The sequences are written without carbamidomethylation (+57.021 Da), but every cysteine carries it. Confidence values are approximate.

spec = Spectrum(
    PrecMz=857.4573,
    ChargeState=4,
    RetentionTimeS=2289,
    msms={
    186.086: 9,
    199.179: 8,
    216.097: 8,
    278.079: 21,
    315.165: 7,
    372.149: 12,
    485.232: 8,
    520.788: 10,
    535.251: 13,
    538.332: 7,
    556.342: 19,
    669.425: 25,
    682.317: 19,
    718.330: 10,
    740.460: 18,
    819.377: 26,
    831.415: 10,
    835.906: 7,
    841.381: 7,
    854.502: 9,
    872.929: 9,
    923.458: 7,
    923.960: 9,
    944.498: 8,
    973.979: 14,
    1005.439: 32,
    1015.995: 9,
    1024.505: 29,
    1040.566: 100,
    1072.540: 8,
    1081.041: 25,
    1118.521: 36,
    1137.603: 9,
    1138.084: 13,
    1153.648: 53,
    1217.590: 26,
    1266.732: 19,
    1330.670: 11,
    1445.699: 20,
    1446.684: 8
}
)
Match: KLNTVIANADIIITTTGNKDIVLGEHFEQMK (confidence 99%)
Modifications: none
Chemical formula: C151H252N40O48S
Theoretical neutral mass: 3425.8228 Da
Share of listed intensity explained: 85%
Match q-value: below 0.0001
Species: Flavobacterium johnsoniae
Measured neutral mass: 3425.800 Da
Peak annotations: internal-AN at 186.086; internal-NT at 216.097; internal-NTV at 315.165; internal-ANAD at 372.149; b10(2+) at 520.788; y4 at 535.251; b5-H2O at 538.332; b5 at 556.342; b6 at 669.425; y5 at 682.317; b7 at 740.460; y6 at 819.377; y14-NH3(2+) at 835.906; b8 at 854.502; y15(2+) at 872.929; y16(2+) at 923.458; y16(2+) 13C at 923.960; y17(2+) at 973.979; y8 at 1005.439; y18-NH3(2+) at 1015.995; y18(2+) at 1024.505; b10 at 1040.566; y19-NH3(2+) at 1072.540; y19(2+) at 1081.041; y9 at 1118.521; b11 at 1153.648; y10 at 1217.590; b12 at 1266.732; y11 at 1330.670; y12 at 1445.699

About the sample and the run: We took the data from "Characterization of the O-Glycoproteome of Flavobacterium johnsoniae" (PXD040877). Species of origin: Flavobacterium johnsoniae UW101. Sample details: strain: UW101; material: soluble fraction; extract: SDS-PAGE gel bands, trypsin digest. The digestion used trypsin. The mass spectrometer used for acquisition was Orbitrap Fusion Lumos.